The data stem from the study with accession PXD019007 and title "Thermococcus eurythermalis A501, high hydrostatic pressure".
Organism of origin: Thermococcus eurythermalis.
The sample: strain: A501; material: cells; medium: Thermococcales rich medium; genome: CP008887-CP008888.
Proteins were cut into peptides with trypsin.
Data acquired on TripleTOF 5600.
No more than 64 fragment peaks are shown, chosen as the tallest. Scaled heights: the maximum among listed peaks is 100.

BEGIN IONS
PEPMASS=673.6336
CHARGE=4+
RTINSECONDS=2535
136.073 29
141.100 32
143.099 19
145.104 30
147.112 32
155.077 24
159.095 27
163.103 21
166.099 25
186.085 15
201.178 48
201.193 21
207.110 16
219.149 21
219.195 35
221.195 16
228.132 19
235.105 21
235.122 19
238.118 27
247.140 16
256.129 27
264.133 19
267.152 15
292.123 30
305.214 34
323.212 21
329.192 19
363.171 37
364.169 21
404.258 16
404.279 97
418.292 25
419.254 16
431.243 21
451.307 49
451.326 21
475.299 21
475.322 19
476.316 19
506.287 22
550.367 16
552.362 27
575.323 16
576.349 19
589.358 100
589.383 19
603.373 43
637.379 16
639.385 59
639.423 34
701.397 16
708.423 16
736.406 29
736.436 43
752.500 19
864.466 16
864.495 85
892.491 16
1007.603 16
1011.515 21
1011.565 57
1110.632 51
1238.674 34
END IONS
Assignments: 136.073: Y immonium | 238.118: internal-PGT-H2O | 256.129: internal-PGT | 305.214: intact tag | 363.171: internal-QYA | 404.279: b1 | 451.326: y1 | 475.322: b2 | 552.362: y2 | 589.358: b3 | 637.379: y10-NH3++ | 736.436: b4 | 752.500: y4 | 864.495: b5 | 1007.603: y7 | 1011.565: b6 | 1110.632: b7 | 1238.674: b8
Possible sequences:
#1 (itraq8)-VANFQFVQYAIVPGTLSTK(itraq8) [99%]
Molecular formula: C112[13C]14H199N29[15N]2O33
Monoisotopic mass: 2690.5257 Da
Error: -7.6 ppm
Matched intensity: 40%
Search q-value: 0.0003
Precursor neutral mass: 2690.505 Da
Order taken from the database: Y9-V12, P13-T15, L16-S17